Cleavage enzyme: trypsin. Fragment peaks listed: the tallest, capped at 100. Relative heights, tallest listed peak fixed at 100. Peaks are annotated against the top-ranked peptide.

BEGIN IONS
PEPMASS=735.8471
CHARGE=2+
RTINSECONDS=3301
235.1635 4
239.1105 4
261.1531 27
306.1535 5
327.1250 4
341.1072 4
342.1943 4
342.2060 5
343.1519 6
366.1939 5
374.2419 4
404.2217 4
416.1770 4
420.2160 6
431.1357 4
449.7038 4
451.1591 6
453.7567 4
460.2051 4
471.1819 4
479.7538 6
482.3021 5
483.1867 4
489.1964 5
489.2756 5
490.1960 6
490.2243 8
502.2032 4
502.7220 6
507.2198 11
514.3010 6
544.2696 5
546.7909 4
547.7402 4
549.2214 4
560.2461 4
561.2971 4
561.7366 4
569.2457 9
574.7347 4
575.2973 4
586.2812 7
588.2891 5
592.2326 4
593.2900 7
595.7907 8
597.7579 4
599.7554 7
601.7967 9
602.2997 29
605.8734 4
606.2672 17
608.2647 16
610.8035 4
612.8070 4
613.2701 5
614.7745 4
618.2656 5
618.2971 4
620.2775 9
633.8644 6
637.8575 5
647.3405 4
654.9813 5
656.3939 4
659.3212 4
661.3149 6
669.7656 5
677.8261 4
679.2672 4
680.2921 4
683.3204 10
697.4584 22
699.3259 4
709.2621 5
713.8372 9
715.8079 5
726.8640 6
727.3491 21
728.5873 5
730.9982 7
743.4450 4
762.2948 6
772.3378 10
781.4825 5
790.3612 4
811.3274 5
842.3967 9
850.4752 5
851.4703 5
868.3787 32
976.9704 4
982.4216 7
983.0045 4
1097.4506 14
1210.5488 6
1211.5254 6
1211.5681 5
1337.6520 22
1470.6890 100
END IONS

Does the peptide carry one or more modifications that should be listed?
None to report.

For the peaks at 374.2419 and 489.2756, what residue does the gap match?
Spacing 115.0337 -> aspartate (D), residue mass 115.0269.

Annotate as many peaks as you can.
m/z 507.2198: y4
m/z 608.2647: y5 +T
m/z 868.3787: y7 +PY
m/z 982.4216: y8 +N
m/z 1097.4506: y9 +D
m/z 549.2214: y9^2+
m/z 1210.5488: y10 +L
m/z 374.2419: b3 +FLL
m/z 489.2756: b4 +D
m/z 601.7967: b10^2+
m/z 683.3204: b11^2+ +Y
m/z 586.2812: b5-17
m/z 593.2900: b10-17^2+
m/z 727.3491: p-17^2+
m/z 1470.6890: p

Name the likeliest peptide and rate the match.
FLLDNPYTHTYS - almost certain

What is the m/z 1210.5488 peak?
What appears at m/z 1210.5488 is y10, namely the last 10 residues (LDNPYTHTYS), charge 1+.

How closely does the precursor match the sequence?
By calculation the m/z is 735.8486, which means an error of -2.1 ppm.